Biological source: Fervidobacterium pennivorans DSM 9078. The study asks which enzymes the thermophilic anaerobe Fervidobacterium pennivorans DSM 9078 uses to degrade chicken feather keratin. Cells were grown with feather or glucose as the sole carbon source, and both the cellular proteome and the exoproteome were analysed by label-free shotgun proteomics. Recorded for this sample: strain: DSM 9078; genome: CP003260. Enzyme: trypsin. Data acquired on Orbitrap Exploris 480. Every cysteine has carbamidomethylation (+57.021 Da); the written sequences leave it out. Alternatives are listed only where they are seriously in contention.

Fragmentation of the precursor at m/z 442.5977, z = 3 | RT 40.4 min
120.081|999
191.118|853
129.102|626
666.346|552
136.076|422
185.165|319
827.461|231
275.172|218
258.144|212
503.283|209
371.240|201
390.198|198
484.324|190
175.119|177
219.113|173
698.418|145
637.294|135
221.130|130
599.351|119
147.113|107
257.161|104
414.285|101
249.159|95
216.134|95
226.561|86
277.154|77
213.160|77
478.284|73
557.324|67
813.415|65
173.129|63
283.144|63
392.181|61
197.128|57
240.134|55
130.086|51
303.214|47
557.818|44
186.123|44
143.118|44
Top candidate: VLASKEVDIPVR
Confidence in the match: high, 99%
Mods: none | Chemical formula: C59H104N16O18 | Calculated monoisotopic mass: 1324.7715 Da | Precursor mass error: -0.1 ppm | Backbone bonds with an ion: 7 of 11 | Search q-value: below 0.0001 | Source protein: EDD domain protein, DegV family (Ferpe_0426, H9UAM3) | Species: Fervidobacterium pennivorans | Measured neutral mass: 1324.771 Da
Fragment ions:
120.081|999 "unknown"
191.118|853 "unknown"
129.102|626 "unknown"
666.346|552 "unknown"
136.076|422 "unknown"
185.165|319 "a(2)"
827.461|231 "y(7)"
275.172|218 "unknown"
258.144|212 "unknown"
503.283|209 "unknown"
371.240|201 "y(3)"
390.198|198 "unknown"
484.324|190 "y(4)"
175.119|177 "y(1)"
219.113|173 "unknown"
698.418|145 "y(6)"
637.294|135 "unknown"
221.130|130 "unknown"
599.351|119 "y(5)"
147.113|107 "unknown"
257.161|104 "y(2)-NH3"
414.285|101 "unknown"
249.159|95 "unknown"
216.134|95 "unknown"
226.561|86 "unknown"
277.154|77 "unknown"
213.160|77 "b(2)"
478.284|73 "unknown"
557.324|67 "unknown"
813.415|65 "unknown"
173.129|63 "unknown"
283.144|63 "unknown"
392.181|61 "unknown"
197.128|57 "unknown"
240.134|55 "unknown"
130.086|51 "unknown"
303.214|47 "unknown"
557.818|44 "unknown"
186.123|44 "y(3)++"
143.118|44 "unknown"